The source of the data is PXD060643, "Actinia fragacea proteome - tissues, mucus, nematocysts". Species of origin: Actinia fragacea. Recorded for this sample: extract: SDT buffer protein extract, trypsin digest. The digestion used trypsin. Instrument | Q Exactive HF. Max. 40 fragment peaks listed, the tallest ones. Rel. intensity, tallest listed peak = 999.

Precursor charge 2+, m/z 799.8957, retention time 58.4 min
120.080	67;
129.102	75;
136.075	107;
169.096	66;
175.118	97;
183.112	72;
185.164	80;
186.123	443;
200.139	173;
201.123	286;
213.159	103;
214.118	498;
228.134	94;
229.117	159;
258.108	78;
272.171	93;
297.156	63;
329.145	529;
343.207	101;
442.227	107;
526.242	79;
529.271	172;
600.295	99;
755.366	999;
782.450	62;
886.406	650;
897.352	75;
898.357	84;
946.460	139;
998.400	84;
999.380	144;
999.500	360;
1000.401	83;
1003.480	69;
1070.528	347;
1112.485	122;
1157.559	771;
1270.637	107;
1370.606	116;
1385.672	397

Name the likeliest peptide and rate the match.
NVDISALMPEGEAPR
P(correct): 0.99

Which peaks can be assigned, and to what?
- 169.096: internal AP
- 175.118: y1
- 183.112: internal IS-18
- 186.123: a2
- 201.123: internal IS
- 214.118: b2
- 229.117: internal DI
- 258.108: internal GEA
- 272.171: y2
- 329.145: b3
- 343.207: y3
- 442.227: b4
- 600.295: b6
- 755.366: y7
- 886.406: y8
- 999.500: y9
- 1070.528: b10
- 1157.559: y11
- 1270.637: y12
- 1385.672: y13

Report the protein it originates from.
Titin-like isoform X3 (LOC116288075, A0A6P8HDK5, Actinia tenebrosa), residues 3729 to 3743.

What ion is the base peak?
Identity of m/z 755.366: y7 - the last 7 residues (PEGEAPR), charge 1+.

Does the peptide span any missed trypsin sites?
None.